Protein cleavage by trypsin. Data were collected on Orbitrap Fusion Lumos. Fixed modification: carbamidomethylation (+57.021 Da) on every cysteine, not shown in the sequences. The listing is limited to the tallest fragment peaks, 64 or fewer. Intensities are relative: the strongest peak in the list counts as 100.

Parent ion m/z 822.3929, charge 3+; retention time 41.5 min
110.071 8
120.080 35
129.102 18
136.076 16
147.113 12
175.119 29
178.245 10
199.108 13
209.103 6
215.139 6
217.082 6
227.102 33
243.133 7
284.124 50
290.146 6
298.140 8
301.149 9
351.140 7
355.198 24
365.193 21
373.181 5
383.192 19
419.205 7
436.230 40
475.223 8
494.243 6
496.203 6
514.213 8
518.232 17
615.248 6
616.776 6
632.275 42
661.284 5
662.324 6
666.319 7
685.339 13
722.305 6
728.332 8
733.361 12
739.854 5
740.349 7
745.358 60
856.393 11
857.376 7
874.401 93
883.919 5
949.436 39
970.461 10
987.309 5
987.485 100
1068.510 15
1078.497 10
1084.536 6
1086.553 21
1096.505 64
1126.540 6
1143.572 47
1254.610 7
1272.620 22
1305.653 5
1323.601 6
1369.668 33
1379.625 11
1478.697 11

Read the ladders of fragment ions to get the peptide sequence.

The neutral mass of the precursor (m/z 822.3929, 3+) is 2464.157 Da.

The y series goes from the C-terminus, and its starting value is water plus a proton (19.018):
y1 175.119: +156.101 = R
y2 290.146: +115.027 = D
y4 518.232: +228.086 = a gap consistent with M + P, or N + N
y5 632.275: +114.043 = N
y6 745.358: +113.083 = L/I
y7 874.401: +129.043 = E
y8 987.485: +113.084 = L/I
y9 1086.553: +99.068 = V
y10 1143.572: +57.019 = G
y11 1272.620: +129.048 = E
y12 1369.668: +97.048 = P
Subtracting the last y ion from MH+: 1095.50 = a stretch that the mass alone does not identify

b series, read from the N-terminus, beginning at a proton (1.007):
b 365.193: +364.186 = a stretch that the mass alone does not identify
b 436.230: +71.037 = A
b 662.324: +226.094 = a gap consistent with E + P
b 733.361: +71.037 = A
b 949.436: +216.075 = a gap consistent with D + T, or E + S
b 1096.505: +147.069 = F
b 1379.625: +283.120 = a gap consistent with P + W
b 1478.697: +99.072 = V

Partial sequence: (364.186 Da)A(226.094 Da)A(216.075 Da)FPEGVLELN(228.086 Da)DR. Mass does not tell L from I, so L stands for either.

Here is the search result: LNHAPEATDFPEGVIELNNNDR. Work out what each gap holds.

LNH weighs 364.186, for the gap of 364.186.
PE weighs 226.095, for the gap of 226.094.
TD weighs 216.075, for the gap of 216.075.
NN weighs 228.086, for the gap of 228.086.
Whole peptide: calculated 2464.162 Da, measured 2464.157.

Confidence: 99%
Fragment ions: immonium H at 110.071 | immonium F at 120.080 | y1 at 175.119 | internal-PE-CO at 199.108 | internal-HA at 209.103 | internal-IE-CO at 215.139 | internal-TD at 217.082 | internal-PE at 227.102 | internal-IE at 243.133 | internal-PEG at 284.124 | y2 at 290.146 | internal-APE at 298.140 | b3 at 365.193 | y6++ at 373.181 | internal-PEGV at 383.192 | b4-NH3 at 419.205 | b4 at 436.230 | b9++ at 475.223 | y8++ at 494.243 | internal-PEATD at 514.213 | y4 at 518.232 | y5-NH3 at 615.248 | y5 at 632.275 | internal-PEATDF at 661.284 | b6 at 662.324 | y12++ at 685.339 | y6-NH3 at 728.332 | b7 at 733.361 | b14++ at 739.854 | b14++ 13C at 740.349 | y6 at 745.358 | y7-H2O at 856.393 | y7-NH3 at 857.376 | y7 at 874.401 | b9 at 949.436 | y8-NH3 at 970.461 | y8 at 987.485 | a10 at 1068.510 | b10-H2O at 1078.497 | y9 at 1086.553 | b10 at 1096.505 | y10-NH3 at 1126.540 | y10 at 1143.572 | y11-H2O at 1254.610 | y11 at 1272.620 | y12 at 1369.668 | b13 at 1379.625 | b14 at 1478.697